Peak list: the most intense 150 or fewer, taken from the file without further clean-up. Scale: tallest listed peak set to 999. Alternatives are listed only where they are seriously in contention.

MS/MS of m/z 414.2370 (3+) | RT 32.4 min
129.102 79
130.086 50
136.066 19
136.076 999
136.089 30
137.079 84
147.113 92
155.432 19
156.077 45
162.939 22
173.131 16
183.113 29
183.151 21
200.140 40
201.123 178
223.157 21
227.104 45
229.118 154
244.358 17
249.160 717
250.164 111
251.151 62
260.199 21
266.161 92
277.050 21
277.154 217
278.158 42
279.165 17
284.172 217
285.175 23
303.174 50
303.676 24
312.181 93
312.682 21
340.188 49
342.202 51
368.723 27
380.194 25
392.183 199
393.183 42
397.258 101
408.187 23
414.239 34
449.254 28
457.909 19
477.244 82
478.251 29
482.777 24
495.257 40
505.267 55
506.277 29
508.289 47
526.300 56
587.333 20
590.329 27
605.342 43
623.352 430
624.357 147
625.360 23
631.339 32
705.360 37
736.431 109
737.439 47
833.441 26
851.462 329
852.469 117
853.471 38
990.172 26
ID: IYIDLPELHK, 0.99
Elemental formula: C59H93N13O16; Precursor mass error: +2.3 ppm; Backbone bonds with an ion: 8 of 9; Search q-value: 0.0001; Stretches of unproven order: I1-Y2
Peak identities: y1 +K (147.113), y2 +H (284.172), y3 +L (397.258), y4 +E (526.300), y5 +P (623.352), y5(2+) (312.181), y6 +L (736.431), y6(2+) (368.723), y7 +D (851.462), y8(2+) +I (482.777), b2 +IY (277.154), b4 +ID (505.267), y1-H2O (129.102), y1-NH3 (130.086), y2-H2O (266.161), y4-H2O (508.289), y5-H2O (605.342), y5-H2O(2+) (303.174), y7-H2O (833.441), a2 (249.160), precursor(3+) (414.239), int ID-CO (201.123), int LH-CO (223.157), int PE (227.104), int ID (229.118), int LH (251.151), int LPE (340.188), int IDL (342.202), int ELH (380.194), int YID (392.183), int PELH (477.244), imm. Y (136.076), imm. Y 13C (137.079), a2 13C (250.164), b2 13C (278.158), y2 13C (285.175), y5-H2O(2+) 13C (303.676), y5(2+) 13C (312.682), int YID 13C (393.183), int PELH 13C (478.251), y5 13C (624.357), y5 13C2 (625.360), y6 13C (737.439), y7 13C (852.469), y7 13C2 (853.471)

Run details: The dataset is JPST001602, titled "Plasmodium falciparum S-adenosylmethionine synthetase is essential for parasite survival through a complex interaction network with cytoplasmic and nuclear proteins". The sample: organism: Plasmodium falciparum; strain: NF54; extract: streptavidin pull-down of biotinylated proteins; method: nanoLC-MS/MS Orbitrap Exploris 480 DDA positive mode. For digestion, trypsin was used. Which fragmentation method? HCD.